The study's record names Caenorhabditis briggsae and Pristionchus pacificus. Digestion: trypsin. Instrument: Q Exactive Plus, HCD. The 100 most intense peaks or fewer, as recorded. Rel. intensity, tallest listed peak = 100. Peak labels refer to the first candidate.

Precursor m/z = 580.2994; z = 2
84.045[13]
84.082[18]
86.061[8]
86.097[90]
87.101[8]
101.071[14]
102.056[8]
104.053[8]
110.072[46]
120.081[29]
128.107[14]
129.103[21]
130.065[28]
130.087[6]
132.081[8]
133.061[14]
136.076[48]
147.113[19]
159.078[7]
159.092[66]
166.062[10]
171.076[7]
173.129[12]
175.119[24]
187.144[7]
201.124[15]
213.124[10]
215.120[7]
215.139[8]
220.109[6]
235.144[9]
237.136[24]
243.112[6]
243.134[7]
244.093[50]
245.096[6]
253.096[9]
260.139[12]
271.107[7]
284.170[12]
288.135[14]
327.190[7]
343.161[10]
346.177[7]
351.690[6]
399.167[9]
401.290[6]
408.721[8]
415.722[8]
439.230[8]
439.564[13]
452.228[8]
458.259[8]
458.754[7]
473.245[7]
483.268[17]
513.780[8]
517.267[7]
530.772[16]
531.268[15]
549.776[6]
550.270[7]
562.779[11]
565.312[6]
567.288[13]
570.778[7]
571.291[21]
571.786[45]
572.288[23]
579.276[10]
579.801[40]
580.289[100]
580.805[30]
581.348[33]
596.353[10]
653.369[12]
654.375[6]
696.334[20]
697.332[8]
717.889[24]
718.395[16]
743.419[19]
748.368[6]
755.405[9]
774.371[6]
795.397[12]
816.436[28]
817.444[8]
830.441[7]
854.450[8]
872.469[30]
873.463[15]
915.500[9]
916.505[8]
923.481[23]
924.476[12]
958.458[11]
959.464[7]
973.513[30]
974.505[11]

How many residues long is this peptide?
9 residues.

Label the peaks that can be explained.
147.113 y1 +K, 284.170 y2 +H, 483.268 y4 +AQ, 596.353 y5 +L, 743.419 y6 +F, 872.469 y7 +E, 973.513 y8 +T, 288.135 b2 +WT, 748.368 b6, 129.103 y1-H2O, 130.087 y1-NH3, 854.450 y7-H2O, 399.167 b3-H2O, 260.139 a2, 571.291 prec-H2O++, 571.786 prec-NH3++, 84.045 Imm-E-H2O, 84.082 Imm-K-NH3, 86.097 Imm-L/I, 101.071 Imm-Q, 102.056 Imm-E, 110.072 Imm-H, 120.081 Imm-F, 159.092 Imm-W, 87.101 Imm-L/I 13C, 572.288 prec-NH3++ 13C

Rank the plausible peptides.
- WTEFLAQHK, 99%

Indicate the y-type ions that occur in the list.
y1, y2, y4, y5, y6, y7 and y8.

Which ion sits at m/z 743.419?
At m/z 743.419 the ion is y6, which denotes the last 6 residues (FLAQHK), charge 1+.